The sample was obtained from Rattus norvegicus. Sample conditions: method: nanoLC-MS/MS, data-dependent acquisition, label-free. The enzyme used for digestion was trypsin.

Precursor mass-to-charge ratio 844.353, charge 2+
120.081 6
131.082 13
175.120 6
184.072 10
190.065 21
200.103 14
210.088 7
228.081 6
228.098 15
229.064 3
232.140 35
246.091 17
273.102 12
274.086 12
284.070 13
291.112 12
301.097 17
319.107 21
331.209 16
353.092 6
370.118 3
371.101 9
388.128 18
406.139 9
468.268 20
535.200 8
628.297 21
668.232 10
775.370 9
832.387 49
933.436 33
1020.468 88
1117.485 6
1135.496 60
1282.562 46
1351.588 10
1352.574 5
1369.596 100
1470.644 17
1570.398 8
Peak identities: y12 1369.596, y9 1020.468, y10 1135.496, y7 832.387, y11 1282.562, y2 232.140, y8 933.436, a1 190.065, b2 319.107, y5 628.297, y4 468.268, b3-H2O 388.128, y13 1470.644, b2-H2O 301.097, y3 331.209, a2 291.112, y12-H2O 1351.588, b5 668.232, b3 406.139, y6 775.370, b4-H2O 535.200, immonium F 120.081, y10-H2O 1117.485, y1 175.120, y12-NH3 1352.574
Ranking:
1) (+57.02)-C(+57.02)TSFDSTGFC(+57.02)HVGR: 0.90
Molecular formula: C69H102N22O24S2 | Theoretical neutral mass: 1686.6879 Da | Share of listed intensity explained: 81% | Backbone bonds with an ion: 13 of 13 | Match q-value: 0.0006 | Observed mass: 1686.691 Da | Residues whose order the peaks leave open: none